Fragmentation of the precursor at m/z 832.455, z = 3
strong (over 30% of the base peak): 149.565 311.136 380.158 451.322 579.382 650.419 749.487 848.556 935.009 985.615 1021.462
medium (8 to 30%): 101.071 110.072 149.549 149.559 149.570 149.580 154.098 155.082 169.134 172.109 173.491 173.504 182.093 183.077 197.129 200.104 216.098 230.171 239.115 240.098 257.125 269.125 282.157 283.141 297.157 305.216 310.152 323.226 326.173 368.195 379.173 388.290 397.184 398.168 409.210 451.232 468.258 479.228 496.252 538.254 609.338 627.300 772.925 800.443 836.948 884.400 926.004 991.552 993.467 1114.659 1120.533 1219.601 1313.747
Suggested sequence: QAGASVLPVETEAQEHVVAQK[TMTpro], probability 99%
Molecular formula: C102[13C]7H180N28[15N]2O36
Calculated monoisotopic mass: 2494.3352 Da
Share of listed intensity explained: 61%
Backbone bonds with an ion: 13 of 20
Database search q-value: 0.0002
Source protein: Band 4.1-like protein 2 (Epb41l2, O70318)
Position in protein: 785-805
Observed mass: 2494.343 Da
Residues whose order the peaks leave open: Q1-A2, A4-V6, P8-V9, E10-E12, A13-Q14
Labelled peaks: [(101.07, "a(1)"), (110.07, "imm H"), (169.13, "int(PV-28)"), (172.11, "a(2)"), (182.09, "b(2)-18"), (183.08, "b(2)-17"), (197.13, "int(PV)"), (200.10, "b(2)"), (216.10, "int(GAS)"), (239.12, "b(3)-18"), (240.10, "b(3)-17"), (257.13, "b(3)"), (305.22, "tag ion"), (310.15, "b(4)-18"), (311.14, "b(4)-17"), (326.17, "int(PVE)"), (397.18, "b(5)-18"), (398.17, "b(5)-17"), (451.32, "y(1)"), (496.25, "b(6)-18"), (579.38, "y(2)"), (609.34, "b(7)-18"), (627.30, "int(PVETEA)"), (650.42, "y(3)"), (749.49, "y(4)"), (836.95, "y(12)^2"), (848.56, "y(5)"), (926.00, "y(14)-18^2"), (935.01, "y(14)^2"), (985.62, "y(6)"), (991.55, "y(15)^2"), (1114.66, "y(7)"), (1313.75, "y(9)")]

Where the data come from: The biological source of the sample is Mus musculus. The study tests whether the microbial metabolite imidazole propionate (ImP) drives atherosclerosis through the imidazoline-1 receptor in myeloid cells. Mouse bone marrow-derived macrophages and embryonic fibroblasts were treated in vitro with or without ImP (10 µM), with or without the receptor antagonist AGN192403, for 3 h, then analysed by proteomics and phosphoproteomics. Proteolysis: trypsin. Spectra from Orbitrap Fusion, fragmentation method HCD.